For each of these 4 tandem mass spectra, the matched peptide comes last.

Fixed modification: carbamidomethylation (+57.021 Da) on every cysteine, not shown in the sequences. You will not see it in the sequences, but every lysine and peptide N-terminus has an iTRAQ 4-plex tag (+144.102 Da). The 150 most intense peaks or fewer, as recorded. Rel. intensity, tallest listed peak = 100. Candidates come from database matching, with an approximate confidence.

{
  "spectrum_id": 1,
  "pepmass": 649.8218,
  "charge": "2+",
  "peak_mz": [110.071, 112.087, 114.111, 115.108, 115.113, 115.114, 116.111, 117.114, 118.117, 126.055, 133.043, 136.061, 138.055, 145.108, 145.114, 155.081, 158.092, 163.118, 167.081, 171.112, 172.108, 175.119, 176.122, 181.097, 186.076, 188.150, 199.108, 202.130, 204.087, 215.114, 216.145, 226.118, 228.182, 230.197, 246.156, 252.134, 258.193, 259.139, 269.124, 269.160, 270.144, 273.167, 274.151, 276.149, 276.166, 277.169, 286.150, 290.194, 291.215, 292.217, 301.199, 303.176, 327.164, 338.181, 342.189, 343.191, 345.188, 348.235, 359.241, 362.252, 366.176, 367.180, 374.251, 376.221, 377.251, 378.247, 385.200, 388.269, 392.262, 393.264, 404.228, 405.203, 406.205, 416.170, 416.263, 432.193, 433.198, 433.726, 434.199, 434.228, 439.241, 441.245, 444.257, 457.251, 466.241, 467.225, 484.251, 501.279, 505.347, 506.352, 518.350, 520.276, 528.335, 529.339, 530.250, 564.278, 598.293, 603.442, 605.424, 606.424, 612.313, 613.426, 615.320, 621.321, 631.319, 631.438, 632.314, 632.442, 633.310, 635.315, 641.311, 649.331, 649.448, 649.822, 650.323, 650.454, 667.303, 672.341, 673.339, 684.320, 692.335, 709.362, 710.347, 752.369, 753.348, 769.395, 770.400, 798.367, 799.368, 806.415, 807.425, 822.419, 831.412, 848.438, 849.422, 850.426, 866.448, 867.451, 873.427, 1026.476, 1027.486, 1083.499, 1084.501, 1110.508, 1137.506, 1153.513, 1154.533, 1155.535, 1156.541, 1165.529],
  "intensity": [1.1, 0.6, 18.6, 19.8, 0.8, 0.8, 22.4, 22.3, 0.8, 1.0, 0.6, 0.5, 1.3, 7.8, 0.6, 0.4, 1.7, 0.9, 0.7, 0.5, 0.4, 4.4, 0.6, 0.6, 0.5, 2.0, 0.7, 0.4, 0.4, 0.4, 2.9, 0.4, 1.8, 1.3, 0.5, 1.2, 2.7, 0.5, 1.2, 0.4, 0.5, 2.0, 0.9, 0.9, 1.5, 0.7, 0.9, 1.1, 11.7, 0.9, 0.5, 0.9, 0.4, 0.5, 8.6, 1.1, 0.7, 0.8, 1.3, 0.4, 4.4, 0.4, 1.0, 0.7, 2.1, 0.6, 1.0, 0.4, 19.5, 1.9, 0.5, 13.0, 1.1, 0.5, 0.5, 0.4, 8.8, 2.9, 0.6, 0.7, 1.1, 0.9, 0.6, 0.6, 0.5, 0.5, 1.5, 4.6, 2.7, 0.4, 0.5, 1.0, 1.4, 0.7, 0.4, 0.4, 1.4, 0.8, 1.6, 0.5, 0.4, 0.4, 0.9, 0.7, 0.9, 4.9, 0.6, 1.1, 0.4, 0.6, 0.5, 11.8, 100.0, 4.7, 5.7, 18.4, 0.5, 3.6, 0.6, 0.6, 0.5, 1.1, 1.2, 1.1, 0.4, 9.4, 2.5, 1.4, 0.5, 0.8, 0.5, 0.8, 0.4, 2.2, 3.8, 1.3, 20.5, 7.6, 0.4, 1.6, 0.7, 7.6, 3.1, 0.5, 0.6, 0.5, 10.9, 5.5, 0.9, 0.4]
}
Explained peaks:
  175.119 y1
  303.176 y3
  404.228 y4
  501.279 y5
  615.320 y6
  672.341 y7
  769.395 y8
  385.200 y8²⁺
  866.448 y9
  433.726 y9²⁺
  1026.476 y10
  1083.499 y11
  216.145 b1
  273.167 b2
  433.198 b3
  530.250 b4
  684.320 b6
  798.367 b7
  158.092 y1-NH3
  215.114 y2-NH3
  286.150 y3-NH3
  484.251 y5-NH3
  598.293 y6-NH3
  752.369 y8-NH3
  848.438 y9-H2O
  849.422 y9-NH3
  188.150 a1
  405.203 a3
  641.311 precursor-NH3²⁺
  649.822 precursor²⁺
  155.081 int PG
  171.112 int PT-CO
  181.097 int PT-H2O
  199.108 int PT
  252.134 int PPG
  269.124 int PGN
  270.144 int PTA
  327.164 int PTAG
  366.176 int PPGN
  467.225 int PGNPT
  564.278 int PPGNPT
  112.087 immonium R-NH3
  133.043 immonium C(cam)
  145.108 whole tag
  114.111 tag reporter
  115.108 tag reporter
  115.113 tag reporter
  115.114 tag reporter
  116.111 tag reporter
  117.114 tag reporter
  118.117 tag reporter M+1
  176.122 y1 M+1
  367.180 int PPGN M+1
  406.205 a3 M+1
  434.199 b3 M+1
  434.228 y9²⁺ M+1
  650.323 precursor²⁺ M+1
  673.339 y7 M+1
  770.400 y8 M+1
  799.368 b7 M+1
  850.426 y9-NH3 M+1
  867.451 y9 M+1
  1027.486 y10 M+1
  1084.501 y11 M+1
Proposed sequence: AGCPPGNPTAGR
Confidence: very strong

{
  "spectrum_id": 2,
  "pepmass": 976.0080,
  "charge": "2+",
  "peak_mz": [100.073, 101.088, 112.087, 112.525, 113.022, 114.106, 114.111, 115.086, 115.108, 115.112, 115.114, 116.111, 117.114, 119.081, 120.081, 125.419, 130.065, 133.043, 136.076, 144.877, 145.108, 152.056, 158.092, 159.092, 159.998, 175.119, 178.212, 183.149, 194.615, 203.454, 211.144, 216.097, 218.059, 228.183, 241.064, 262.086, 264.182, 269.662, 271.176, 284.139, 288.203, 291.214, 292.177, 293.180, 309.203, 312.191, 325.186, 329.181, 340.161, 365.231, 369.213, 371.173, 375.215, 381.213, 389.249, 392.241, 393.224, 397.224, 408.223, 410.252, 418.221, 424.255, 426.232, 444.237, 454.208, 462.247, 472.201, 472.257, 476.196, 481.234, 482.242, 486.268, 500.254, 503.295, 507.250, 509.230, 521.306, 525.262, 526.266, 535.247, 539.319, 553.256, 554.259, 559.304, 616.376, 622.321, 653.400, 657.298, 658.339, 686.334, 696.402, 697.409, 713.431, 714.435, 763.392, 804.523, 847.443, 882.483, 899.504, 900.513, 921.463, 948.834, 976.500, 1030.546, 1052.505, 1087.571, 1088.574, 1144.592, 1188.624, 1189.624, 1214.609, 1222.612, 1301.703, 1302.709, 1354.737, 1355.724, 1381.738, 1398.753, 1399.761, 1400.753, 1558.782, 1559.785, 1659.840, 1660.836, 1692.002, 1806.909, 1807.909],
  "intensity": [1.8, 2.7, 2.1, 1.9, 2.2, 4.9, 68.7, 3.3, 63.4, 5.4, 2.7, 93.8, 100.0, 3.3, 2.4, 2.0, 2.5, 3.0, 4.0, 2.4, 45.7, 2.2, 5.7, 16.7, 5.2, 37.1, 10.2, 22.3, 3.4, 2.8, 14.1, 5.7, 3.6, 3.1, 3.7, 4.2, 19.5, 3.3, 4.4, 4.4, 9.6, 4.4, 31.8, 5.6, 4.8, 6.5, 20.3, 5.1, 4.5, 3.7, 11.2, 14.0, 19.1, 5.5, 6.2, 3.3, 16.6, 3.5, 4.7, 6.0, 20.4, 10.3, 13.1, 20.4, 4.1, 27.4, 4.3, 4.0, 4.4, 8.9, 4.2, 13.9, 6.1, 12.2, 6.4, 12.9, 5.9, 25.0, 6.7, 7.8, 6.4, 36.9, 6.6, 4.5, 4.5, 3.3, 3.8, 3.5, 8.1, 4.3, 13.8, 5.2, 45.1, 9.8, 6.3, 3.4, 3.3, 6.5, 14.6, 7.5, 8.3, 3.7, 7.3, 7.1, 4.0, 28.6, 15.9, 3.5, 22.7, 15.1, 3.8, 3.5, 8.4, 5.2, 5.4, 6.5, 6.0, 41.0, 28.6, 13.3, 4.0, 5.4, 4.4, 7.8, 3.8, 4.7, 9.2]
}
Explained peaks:
  175.119 y1
  288.203 y2
  389.249 y3
  503.295 y4
  616.376 y5
  713.431 y6
  899.504 y7
  1030.546 y8
  1087.571 y9
  1188.624 y10
  1301.703 y11
  1398.753 y12
  1558.782 y13
  1659.840 y14
  292.177 b1
  393.224 b2
  553.256 b3
  763.392 b5
  921.463 b7
  1052.505 b8
  158.092 y1-NH3
  271.176 y2-NH3
  486.268 y4-NH3
  696.402 y6-NH3
  882.483 y7-NH3
  1381.738 y12-NH3
  375.215 b2-H2O
  535.247 b3-H2O
  264.182 a1
  365.231 a2
  525.262 a3
  183.149 int PL-CO
  211.144 int PL
  216.097 int NT
  262.086 int TC
  284.139 int WP
  312.191 int PLT
  325.186 int PIN
  329.181 int INT
  369.213 int PLTG
  371.173 int CPL
  397.224 int WPI
  426.232 int PINT
  472.201 int GMWP
  476.196 int TGMW
  500.254 int PLTGM
  539.319 int PINTL
  686.334 int PLTGMW
  112.087 immonium R-NH3
  120.081 immonium F
  133.043 immonium C(cam)
  159.092 immonium W
  145.108 whole tag
  114.106 tag reporter
  114.111 tag reporter
  115.108 tag reporter
  115.112 tag reporter
  115.114 tag reporter
  116.111 tag reporter
  117.114 tag reporter
  293.180 b1 M+1
  526.266 a3 M+1
  554.259 b3 M+1
  697.409 y6-NH3 M+1
  714.435 y6 M+1
  900.513 y7 M+1
  1088.574 y9 M+1
  1189.624 y10 M+1
  1302.709 y11 M+1
  1399.761 y12 M+1
  1400.753 y12 M+2
  1559.785 y13 M+1
  1660.836 y14 M+1
Proposed sequence: FTCPLTGMWPINTLR
Confidence: very strong

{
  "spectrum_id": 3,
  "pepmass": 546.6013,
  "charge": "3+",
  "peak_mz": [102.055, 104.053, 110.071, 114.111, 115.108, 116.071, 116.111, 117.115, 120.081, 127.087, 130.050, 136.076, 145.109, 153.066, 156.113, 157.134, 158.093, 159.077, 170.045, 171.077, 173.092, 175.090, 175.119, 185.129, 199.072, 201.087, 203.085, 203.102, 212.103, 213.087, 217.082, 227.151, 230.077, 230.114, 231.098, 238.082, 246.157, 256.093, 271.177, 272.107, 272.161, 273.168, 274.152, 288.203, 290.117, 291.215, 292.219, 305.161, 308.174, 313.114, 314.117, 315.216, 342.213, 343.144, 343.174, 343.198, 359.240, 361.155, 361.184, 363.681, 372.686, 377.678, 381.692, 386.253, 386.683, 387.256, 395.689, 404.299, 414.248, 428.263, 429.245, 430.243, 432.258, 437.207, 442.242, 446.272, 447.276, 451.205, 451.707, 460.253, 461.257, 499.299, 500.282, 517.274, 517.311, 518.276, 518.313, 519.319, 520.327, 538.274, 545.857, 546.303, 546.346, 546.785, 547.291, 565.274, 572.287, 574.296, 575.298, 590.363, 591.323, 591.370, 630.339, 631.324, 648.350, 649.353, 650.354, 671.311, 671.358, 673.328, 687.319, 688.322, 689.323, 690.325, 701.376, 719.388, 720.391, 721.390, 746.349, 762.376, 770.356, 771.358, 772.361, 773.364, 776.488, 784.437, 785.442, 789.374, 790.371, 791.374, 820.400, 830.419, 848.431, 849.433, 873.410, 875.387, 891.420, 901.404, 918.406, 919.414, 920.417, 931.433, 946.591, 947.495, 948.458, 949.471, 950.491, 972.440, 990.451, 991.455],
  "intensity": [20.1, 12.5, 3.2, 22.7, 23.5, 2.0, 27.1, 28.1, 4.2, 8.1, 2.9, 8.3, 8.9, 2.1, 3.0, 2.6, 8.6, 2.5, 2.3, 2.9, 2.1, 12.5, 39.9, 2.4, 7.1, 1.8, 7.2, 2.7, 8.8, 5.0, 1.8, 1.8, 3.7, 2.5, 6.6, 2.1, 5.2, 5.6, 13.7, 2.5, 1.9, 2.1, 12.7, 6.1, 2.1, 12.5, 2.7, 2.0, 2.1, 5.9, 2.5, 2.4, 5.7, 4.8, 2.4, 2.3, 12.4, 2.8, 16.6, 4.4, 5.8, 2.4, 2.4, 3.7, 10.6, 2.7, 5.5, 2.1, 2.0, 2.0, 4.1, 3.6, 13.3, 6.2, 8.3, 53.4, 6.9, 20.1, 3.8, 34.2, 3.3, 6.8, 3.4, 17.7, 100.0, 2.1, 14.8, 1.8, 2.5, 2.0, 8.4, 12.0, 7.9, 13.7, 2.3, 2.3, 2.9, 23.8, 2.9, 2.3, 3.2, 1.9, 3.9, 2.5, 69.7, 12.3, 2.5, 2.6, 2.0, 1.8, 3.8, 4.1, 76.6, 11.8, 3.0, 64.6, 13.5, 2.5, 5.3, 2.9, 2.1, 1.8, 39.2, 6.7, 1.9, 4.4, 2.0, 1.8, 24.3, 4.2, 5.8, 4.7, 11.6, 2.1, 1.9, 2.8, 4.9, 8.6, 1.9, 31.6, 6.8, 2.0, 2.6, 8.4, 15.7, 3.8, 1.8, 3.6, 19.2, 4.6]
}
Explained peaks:
  175.119 y1
  288.203 y2
  359.240 y3
  446.272 y4
  517.311 y5
  648.350 y6
  719.388 y7
  848.431 y8
  274.152 b1
  361.184 b2
  460.253 b3
  517.274 b4
  574.296 b5
  689.323 b6
  790.371 b7
  919.414 b8
  990.451 b9
  158.093 y1-NH3
  271.177 y2-NH3
  342.213 y3-NH3
  428.263 y4-H2O
  429.245 y4-NH3
  499.299 y5-H2O
  500.282 y5-NH3
  630.339 y6-H2O
  631.324 y6-NH3
  701.376 y7-H2O
  830.419 y8-H2O
  343.174 b2-H2O
  442.242 b3-H2O
  671.311 b6-H2O
  772.361 b7-H2O
  901.404 b8-H2O
  972.440 b9-H2O
  246.157 a1
  432.258 a3
  546.303 a5
  762.376 a7
  891.420 a8
  157.134 int AL-CO
  159.077 int AS
  173.092 int EA-CO
  175.090 int AM-CO
  185.129 int AL
  199.072 int DT-H2O
  201.087 int EA
  203.085 int AM
  203.102 int TE-CO
  212.103 int ASA-H2O
  213.087 int TE-H2O
  217.082 int DT
  230.077 int GGD
  230.114 int ASA
  231.098 int TE
  272.107 int MAS-H2O
  272.161 int SAL
  290.117 int MAS
  343.198 int ASAL
  361.155 int AMAS
  102.055 immonium E
  104.053 immonium M
  145.109 whole tag
  114.111 tag reporter
  115.108 tag reporter
  116.111 tag reporter
  117.115 tag reporter
  447.276 y4 M+1
  461.257 b3 M+1
  518.276 b4 M+1
  518.313 y5 M+1
  519.319 y5 M+2
  575.298 b5 M+1
  649.353 y6 M+1
  650.354 y6 M+2
  690.325 b6 M+1
  720.391 y7 M+1
  721.390 y7 M+2
  773.364 b7-H2O M+1
  791.374 b7 M+1
  849.433 y8 M+1
  920.417 b8 M+1
  991.455 b9 M+1
Proposed sequence: ESVGGDTEAMASALR
Confidence: very strong

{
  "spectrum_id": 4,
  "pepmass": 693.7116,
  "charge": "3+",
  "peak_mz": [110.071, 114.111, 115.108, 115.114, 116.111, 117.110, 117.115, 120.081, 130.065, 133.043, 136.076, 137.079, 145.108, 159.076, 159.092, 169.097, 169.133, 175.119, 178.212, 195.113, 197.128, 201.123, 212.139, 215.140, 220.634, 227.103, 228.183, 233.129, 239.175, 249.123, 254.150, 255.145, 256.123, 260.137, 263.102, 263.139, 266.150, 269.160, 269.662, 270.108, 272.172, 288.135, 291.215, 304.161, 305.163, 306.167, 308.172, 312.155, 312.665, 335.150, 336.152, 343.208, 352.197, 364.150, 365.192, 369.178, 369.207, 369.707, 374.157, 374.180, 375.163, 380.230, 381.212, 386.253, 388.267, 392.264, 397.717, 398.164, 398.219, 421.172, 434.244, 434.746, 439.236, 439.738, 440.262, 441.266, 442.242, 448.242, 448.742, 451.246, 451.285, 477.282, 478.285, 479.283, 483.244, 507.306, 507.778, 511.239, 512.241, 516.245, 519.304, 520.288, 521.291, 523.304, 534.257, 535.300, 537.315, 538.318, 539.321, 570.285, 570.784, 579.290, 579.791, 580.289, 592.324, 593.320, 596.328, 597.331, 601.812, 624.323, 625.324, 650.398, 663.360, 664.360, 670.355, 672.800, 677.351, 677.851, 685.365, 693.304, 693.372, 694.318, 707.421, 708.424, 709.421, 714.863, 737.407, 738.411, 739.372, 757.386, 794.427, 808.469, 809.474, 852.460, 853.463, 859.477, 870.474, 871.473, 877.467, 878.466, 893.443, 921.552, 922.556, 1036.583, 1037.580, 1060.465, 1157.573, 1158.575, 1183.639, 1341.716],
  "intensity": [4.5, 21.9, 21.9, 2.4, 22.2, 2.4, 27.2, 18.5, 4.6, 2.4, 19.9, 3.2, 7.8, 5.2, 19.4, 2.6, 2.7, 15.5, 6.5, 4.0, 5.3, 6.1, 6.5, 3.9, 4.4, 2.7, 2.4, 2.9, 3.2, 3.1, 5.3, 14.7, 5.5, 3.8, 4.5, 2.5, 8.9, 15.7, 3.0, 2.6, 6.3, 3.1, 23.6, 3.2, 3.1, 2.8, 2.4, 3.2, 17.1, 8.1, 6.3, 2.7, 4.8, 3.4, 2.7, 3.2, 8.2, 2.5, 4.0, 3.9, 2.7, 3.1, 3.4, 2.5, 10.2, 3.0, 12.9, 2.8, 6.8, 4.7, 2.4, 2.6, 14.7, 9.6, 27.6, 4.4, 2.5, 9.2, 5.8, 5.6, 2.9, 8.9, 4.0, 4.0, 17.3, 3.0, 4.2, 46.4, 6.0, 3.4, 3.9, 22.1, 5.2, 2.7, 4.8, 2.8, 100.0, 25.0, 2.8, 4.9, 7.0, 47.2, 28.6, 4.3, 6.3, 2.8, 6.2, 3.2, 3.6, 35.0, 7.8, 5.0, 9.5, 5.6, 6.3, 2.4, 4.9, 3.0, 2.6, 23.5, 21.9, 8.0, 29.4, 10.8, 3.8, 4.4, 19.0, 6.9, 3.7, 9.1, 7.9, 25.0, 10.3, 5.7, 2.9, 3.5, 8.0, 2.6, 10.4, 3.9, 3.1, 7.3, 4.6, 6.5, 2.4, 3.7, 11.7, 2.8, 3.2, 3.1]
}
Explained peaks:
  175.119 y1
  272.172 y2
  343.208 y3
  440.262 y4
  220.634 y4²⁺
  537.315 y5
  269.160 y5²⁺
  650.398 y6
  707.421 y7
  808.469 y8
  921.552 y9
  1036.583 y10
  1183.639 y11
  592.324 y11²⁺
  1341.716 y13
  523.304 y15³⁺
  260.137 b1
  374.180 b2
  511.239 b3
  256.123 b3²⁺
  624.323 b4
  312.665 b4²⁺
  737.407 b5
  369.207 b5²⁺
  794.427 b6
  397.717 b6²⁺
  448.242 b7²⁺
  1157.573 b9
  579.290 b9²⁺
  714.863 b12²⁺
  255.145 y2-NH3
  520.288 y5-NH3
  877.467 b7-H2O
  439.236 b7-H2O²⁺
  570.285 b9-H2O²⁺
  677.351 b11-H2O²⁺
  483.244 a3
  596.328 a4
  159.076 int GT
  169.097 int PA
  195.113 int PP
  197.128 int LT-H2O
  215.140 int LT
  249.123 int TF
  263.102 int FD
  266.150 int PPA
  364.150 int TFD
  365.192 int NHL
  421.172 int GTFD
  110.071 immonium H
  120.081 immonium F
  145.108 whole tag
  114.111 tag reporter
  115.108 tag reporter
  115.114 tag reporter
  116.111 tag reporter
  117.110 tag reporter
  117.115 tag reporter
  269.662 y5²⁺ M+1
  369.707 b5²⁺ M+1
  398.219 b6²⁺ M+1
  439.738 b7-H2O²⁺ M+1
  441.266 y4 M+1
  448.742 b7²⁺ M+1
  512.241 b3 M+1
  521.291 y5-NH3 M+1
  538.318 y5 M+1
  539.321 y5 M+2
  570.784 b9-H2O²⁺ M+1
  579.791 b9²⁺ M+1
  580.289 b9²⁺ M+2
  597.331 a4 M+1
  625.324 b4 M+1
  677.851 b11-H2O²⁺ M+1
  708.424 y7 M+1
  709.421 y7 M+2
  738.411 b5 M+1
  809.474 y8 M+1
  878.466 b7-H2O M+1
  922.556 y9 M+1
  1037.580 y10 M+1
  1158.575 b9 M+1
Proposed sequence: DNHLLGTFDLTGIPPAPR selected as M+1
Confidence: strong

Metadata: Species sampled: Mus musculus. The protease here was trypsin. Measured on Q Exactive.